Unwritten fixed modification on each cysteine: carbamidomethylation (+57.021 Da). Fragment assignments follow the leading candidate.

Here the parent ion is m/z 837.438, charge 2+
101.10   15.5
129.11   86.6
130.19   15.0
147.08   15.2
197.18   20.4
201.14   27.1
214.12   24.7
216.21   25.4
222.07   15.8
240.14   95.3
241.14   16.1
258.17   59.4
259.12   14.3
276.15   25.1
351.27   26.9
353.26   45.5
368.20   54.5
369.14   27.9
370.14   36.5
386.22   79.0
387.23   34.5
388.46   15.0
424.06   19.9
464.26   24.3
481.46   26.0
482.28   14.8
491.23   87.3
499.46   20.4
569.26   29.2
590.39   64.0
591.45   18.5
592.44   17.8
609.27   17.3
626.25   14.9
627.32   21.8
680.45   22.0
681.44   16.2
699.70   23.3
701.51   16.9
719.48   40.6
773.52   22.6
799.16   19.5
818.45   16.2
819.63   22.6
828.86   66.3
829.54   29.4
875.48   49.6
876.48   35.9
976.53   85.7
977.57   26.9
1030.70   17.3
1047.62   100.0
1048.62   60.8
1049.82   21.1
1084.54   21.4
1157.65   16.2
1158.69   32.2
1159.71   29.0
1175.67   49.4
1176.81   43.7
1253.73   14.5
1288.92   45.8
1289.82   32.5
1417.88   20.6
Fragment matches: 129.11: y1-H2O, 147.08: y1, 240.14: b2-H2O, 258.17: b2, 276.15: y2, 368.20: b3-H2O, 386.22: b3, 481.46: b4-H2O, 491.23: y4, 499.46: b4, 590.39: y5, 591.45: y5 iso1, 627.32: b5, 680.45: b6-H2O, 719.48: y6, 818.45: y7, 828.86: parent-H2O^2, 875.48: y8, 876.48: y8 iso1, 976.53: y9, 977.57: y9 iso1, 1047.62: y10, 1048.62: y10 iso1, 1084.54: b10, 1157.65: y11-H2O, 1175.67: y11, 1176.81: y11 iso1, 1253.73: b12-NH3, 1288.92: y12, 1289.82: y12 iso1
Peptide call: EKQLQATGVEVSQEK (confident, 99%)
Modifications: none | Intensity explained: 64% | Cleavages seen: 12 of 14 | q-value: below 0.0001 | Protein match: Uncharacterized protein (TGME49_225020, S8G5Q1) | Location: 636-650 | Observed mass: 1672.861 Da

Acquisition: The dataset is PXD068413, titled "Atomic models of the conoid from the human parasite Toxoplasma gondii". The sample was obtained from Toxoplasma gondii. Proteins were cut into peptides with trypsin. Instrument of acquisition: Orbitrap Eclipse. The fragment scans are low resolution (about ±0.5 m/z).